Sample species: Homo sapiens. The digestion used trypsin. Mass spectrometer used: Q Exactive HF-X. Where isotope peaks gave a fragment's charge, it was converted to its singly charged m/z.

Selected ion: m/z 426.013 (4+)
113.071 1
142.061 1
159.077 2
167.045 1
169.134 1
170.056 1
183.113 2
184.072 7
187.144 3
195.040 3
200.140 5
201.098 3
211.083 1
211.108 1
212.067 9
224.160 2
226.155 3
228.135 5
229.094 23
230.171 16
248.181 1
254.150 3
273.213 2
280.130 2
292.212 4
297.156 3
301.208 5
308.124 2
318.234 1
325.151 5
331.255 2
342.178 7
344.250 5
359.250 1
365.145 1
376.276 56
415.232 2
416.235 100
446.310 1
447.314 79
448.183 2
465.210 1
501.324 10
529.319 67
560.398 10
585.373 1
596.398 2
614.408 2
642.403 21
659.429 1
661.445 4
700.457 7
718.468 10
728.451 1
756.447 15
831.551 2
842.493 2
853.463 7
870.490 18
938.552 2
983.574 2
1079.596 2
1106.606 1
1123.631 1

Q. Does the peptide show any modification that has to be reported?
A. Yes, it bears a TMT 6/10/11-plex tag on the N-terminus and a TMT 6/10/11-plex tag on K12.

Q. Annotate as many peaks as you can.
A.
GT internal	159.077
IN-CO internal	200.140
NN-CO internal	201.098
y2++	224.160
IN internal	228.135
NN internal	229.094
tag ion	230.171
a1	273.213
b1	301.208
INN internal	342.178
y1-NH3	359.250
y1	376.276
b2	416.235
y2	447.314
a3	501.324
b3	529.319
y3	560.398
a4	614.408
b4	642.403
y4	661.445
y5-H2O	700.457
y5	718.468
a5	728.451
b5	756.447
y6	831.551
a6	842.493
b6-NH3	853.463
b6	870.490
b7	983.574
b9-H2O	1123.631

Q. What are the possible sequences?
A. (tmt)-ADLINNLGTIAK(tmt)
Reliability: confident

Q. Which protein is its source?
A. Heat shock protein HSP 90-alpha A2 (HSP90AA2P, Q14568), residues 101 to 112 (shared; other genes: 3).

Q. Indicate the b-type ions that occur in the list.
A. b1, b2, b3, b4, b5, b6 and b7.